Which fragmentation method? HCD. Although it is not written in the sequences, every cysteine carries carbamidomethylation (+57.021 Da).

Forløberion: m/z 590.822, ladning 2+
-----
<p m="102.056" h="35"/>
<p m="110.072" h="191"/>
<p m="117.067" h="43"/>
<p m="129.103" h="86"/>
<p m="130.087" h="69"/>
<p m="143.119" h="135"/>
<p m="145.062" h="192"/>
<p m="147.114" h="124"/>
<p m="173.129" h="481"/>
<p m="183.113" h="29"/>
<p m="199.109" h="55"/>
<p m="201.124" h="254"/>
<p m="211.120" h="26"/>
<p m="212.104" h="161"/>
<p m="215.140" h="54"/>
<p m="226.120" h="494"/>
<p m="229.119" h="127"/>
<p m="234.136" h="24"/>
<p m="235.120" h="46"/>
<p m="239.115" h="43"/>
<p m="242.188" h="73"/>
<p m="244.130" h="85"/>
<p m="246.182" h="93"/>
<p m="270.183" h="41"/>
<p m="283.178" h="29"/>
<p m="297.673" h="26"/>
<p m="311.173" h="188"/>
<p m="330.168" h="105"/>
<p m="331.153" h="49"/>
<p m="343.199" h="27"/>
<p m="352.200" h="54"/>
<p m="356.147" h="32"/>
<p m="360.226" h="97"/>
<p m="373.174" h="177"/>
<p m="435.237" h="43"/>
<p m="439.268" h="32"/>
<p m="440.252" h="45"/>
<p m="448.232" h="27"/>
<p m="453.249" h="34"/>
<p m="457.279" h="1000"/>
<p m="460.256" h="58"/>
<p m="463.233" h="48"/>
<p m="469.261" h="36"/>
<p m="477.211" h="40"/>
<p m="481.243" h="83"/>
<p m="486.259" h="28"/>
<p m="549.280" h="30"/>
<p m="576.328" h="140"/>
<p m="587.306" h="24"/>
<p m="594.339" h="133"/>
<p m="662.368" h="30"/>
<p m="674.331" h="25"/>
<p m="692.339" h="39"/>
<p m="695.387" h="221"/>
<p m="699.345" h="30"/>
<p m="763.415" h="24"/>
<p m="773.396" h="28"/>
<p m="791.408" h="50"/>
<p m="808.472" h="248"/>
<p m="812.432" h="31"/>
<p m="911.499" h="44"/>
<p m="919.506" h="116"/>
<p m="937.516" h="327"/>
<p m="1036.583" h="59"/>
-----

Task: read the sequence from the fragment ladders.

Neutral mass 1179.629 Da (precursor m/z 590.822, 2+).

Starting from water plus a proton (19.018), the y series reads from the C-terminus:
y1 147.114: +128.096 = K
y2 246.182: +99.068 = V
y3 360.226: +114.044 = N
y4 457.279: +97.053 = P
y5 594.339: +137.060 = H
y6 695.387: +101.048 = T
y7 808.472: +113.085 = L/I
y8 937.516: +129.044 = E
y9 1036.583: +99.067 = V
From the end of the y ladder to the whole peptide (MH+): 144.05 = a gap that may be G + S (this step gives no order)

In the b series, reading runs from the N-terminus and begins at a proton (1.007):
b 145.062: +144.055 = a gap that may be G + S (this step gives no order)
b 244.130: +99.068 = V
b 373.174: +129.044 = E
b 486.259: +113.085 = L/I
b 587.306: +101.047 = T

Together the steps give [144.055]VELTHPNVK, with each open stretch written as its mass. I and L are not distinguished.

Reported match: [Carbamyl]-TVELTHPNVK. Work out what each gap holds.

- [Carbamyl]-T: calculated 144.053, observed 144.055
Whole peptide: calculated 1179.625 Da, measured 1179.629.

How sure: secure, 99%
Peaks accounted for: y1 (147.114); y2 (246.182); y3 (360.226); y4 (457.279); y5 (594.339); y5^2 (297.673); y6 (695.387); y7 (808.472); y8 (937.516); y8^2 (469.261); y9 (1036.583); b1 (145.062); b2 (244.130); b3 (373.174); b4 (486.259); b5 (587.306); y1-H2O (129.103); y1-NH3 (130.087); y3-NH3 (343.199); y4-H2O (439.268); y4-NH3 (440.252); y8-H2O (919.506); y8-H2O^2 (460.256); b2-H2O (226.120); a1 (117.067); internal VE-CO (201.124); internal TH-CO (211.120); internal PN (212.104); internal LT (215.140); internal VE (229.119); internal HP (235.120); internal TH (239.115); internal PNV (311.173); internal LTH (352.200); internal HPNV (448.232); internal ELTH (481.243); immonium E (102.056); immonium H (110.072)